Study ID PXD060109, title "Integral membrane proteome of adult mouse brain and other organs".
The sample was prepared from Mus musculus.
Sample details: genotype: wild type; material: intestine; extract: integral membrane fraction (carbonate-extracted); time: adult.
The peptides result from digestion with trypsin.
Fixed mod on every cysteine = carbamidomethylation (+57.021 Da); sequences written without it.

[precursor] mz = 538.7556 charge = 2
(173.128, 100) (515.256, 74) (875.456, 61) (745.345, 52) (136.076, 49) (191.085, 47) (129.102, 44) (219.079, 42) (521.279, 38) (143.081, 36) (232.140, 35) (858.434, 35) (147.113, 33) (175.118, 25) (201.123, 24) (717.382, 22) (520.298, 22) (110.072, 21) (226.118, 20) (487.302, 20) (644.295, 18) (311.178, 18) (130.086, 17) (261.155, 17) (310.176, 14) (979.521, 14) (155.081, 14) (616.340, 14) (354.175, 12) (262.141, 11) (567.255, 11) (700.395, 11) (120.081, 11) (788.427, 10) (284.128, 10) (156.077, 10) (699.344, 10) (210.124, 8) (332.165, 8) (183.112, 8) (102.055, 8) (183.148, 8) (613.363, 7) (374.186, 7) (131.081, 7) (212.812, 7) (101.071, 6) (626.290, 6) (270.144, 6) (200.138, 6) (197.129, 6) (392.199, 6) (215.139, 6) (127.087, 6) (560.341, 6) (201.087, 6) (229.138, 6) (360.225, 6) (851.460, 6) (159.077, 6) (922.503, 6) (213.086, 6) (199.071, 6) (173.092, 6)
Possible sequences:
#1 SMLTEPADGR - confident
Molecular formula: C43H73N13O17S; Theoretical neutral mass: 1075.4968 Da; Precursor error: -0.2 ppm; Intensity explained: 29%; Source protein: Angiotensin-converting enzyme 2 (Ace2, Q8R0I0); Protein positions: 331-340; Measured neutral mass: 1075.497 Da; Peptide ends: one end was not made by the enzyme; Stretches of unproven order: S1-M2, P6-D8
Peak annotations:
(173.128, 100)(none) (515.256, 74)(y5) (875.456, 61)(none) (745.345, 52)(y7) (136.076, 49)(none) (191.085, 47)(a2) (129.102, 44)(none) (219.079, 42)(b2) (521.279, 38)(none) (143.081, 36)(none) (232.140, 35)(y2) (858.434, 35)(y8) (147.113, 33)(none) (175.118, 25)(y1) (201.123, 24)(none) (717.382, 22)(none) (520.298, 22)(none) (110.072, 21)(none) (226.118, 20)(none) (487.302, 20)(none) (644.295, 18)(y6) (311.178, 18)(none) (130.086, 17)(none) (261.155, 17)(none) (310.176, 14)(none) (979.521, 14)(none) (155.081, 14)(none) (616.340, 14)(none) (354.175, 12)(none) (262.141, 11)(none) (567.255, 11)(none) (700.395, 11)(none) (120.081, 11)(none) (788.427, 10)(none) (284.128, 10)(none) (156.077, 10)(none) (699.344, 10)(none) (210.124, 8)(none) (332.165, 8)(b3) (183.112, 8)(none) (102.055, 8)(imm(E)) (183.148, 8)(none) (613.363, 7)(none) (374.186, 7)(none) (131.081, 7)(none) (212.812, 7)(none) (101.071, 6)(none) (626.290, 6)(y6-H2O) (270.144, 6)(none) (200.138, 6)(none) (197.129, 6)(none) (392.199, 6)(none) (215.139, 6)(none) (127.087, 6)(none) (560.341, 6)(none) (201.087, 6)(none) (229.138, 6)(none) (360.225, 6)(none) (851.460, 6)(none) (159.077, 6)(none) (922.503, 6)(none) (213.086, 6)(none) (199.071, 6)(none) (173.092, 6)(none)